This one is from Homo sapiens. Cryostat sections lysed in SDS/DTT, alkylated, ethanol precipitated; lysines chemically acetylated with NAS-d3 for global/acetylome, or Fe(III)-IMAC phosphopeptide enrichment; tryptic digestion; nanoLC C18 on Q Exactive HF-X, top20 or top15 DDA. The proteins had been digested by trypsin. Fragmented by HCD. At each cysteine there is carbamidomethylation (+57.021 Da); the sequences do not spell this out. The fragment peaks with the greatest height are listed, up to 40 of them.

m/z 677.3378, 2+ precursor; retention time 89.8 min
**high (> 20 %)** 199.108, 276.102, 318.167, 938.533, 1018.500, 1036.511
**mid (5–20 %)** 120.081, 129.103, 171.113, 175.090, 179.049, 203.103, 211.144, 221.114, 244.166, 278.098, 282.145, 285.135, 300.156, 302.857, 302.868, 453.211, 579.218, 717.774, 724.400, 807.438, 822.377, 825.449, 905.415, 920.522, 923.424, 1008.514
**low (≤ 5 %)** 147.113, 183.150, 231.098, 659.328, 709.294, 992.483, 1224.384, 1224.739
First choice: KLS(+79.97)GDQITLPTT
Est. probability: 90%
Not ruled out: nothing close
Modifications: phosphorylation on S3
Elemental formula: C55H97N14O23P
Theoretical neutral mass: 1352.6589 Da
Precursor error: +1.6 ppm
Intensity explained: 68%
Cleavages seen: 5 of 11
Protein match: Receptor-binding cancer antigen expressed on SiSo cells (EBAG9, O00559)
Peptide ends: one end was not made by the enzyme
Order not shown by the fragments: K1-Q6
Fragment annotation:
171.113 → internal PT-CO
183.150 → internal LP-CO
199.108 → internal PT
203.103 → y2-H2O
211.144 → internal LP
221.114 → y2
300.156 → y3-H2O
318.167 → y3
453.211 → b8-H2O 2+
709.294 → b6
724.400 → b7-H3PO4
822.377 → b7
825.449 → b8-H3PO4
905.415 → b8-H2O
923.424 → b8
938.533 → b9-H3PO4
1008.514 → a9
1018.500 → b9-H2O
1036.511 → b9